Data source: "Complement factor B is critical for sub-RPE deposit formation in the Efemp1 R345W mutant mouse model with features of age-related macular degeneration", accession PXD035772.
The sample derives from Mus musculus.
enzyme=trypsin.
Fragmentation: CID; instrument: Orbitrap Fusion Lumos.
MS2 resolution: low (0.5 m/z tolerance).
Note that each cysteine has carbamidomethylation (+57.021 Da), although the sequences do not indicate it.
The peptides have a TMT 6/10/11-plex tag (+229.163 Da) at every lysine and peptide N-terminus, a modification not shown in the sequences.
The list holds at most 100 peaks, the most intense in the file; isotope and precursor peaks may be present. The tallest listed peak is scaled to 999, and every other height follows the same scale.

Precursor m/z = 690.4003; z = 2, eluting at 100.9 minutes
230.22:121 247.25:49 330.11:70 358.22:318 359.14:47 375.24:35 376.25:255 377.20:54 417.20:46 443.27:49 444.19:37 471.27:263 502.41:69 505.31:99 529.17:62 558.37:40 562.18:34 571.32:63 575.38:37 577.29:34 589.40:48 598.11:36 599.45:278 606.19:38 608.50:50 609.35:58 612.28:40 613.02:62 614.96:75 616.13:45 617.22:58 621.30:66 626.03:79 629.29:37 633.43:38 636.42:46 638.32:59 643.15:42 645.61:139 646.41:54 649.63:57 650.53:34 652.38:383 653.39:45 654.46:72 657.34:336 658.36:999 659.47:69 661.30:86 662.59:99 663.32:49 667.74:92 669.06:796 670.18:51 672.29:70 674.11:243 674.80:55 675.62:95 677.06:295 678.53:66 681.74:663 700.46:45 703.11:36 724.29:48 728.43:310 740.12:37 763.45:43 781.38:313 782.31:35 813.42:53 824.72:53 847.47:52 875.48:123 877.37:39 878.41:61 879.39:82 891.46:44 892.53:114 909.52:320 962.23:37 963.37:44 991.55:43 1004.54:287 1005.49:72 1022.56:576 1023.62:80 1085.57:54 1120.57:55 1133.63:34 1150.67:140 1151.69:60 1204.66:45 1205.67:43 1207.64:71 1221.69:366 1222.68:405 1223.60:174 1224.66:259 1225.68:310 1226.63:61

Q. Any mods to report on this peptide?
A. Nope.

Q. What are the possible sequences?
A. QLQEFEK
Assignment confidence: 0.99

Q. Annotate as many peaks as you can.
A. precursor-18(2+) at 681.74, y6 at 1022.56, y3 at 652.38, y5 at 909.52, b1 at 358.22, y4 at 781.38, b4 at 728.43, b6 at 1004.54, b3 at 599.45, b2 at 471.27, y1 at 376.25, b5 at 875.48, y5-17 at 892.53, y2 at 505.31, y6 iso1 at 1023.62, a3 at 571.32, y1 iso1 at 377.20, a5 at 847.47, a2 at 443.27, b1 iso1 at 359.14, y3 iso1 at 653.39, a4 at 700.46, y5-18 at 891.46, y4-18 at 763.45, y4 iso1 at 782.31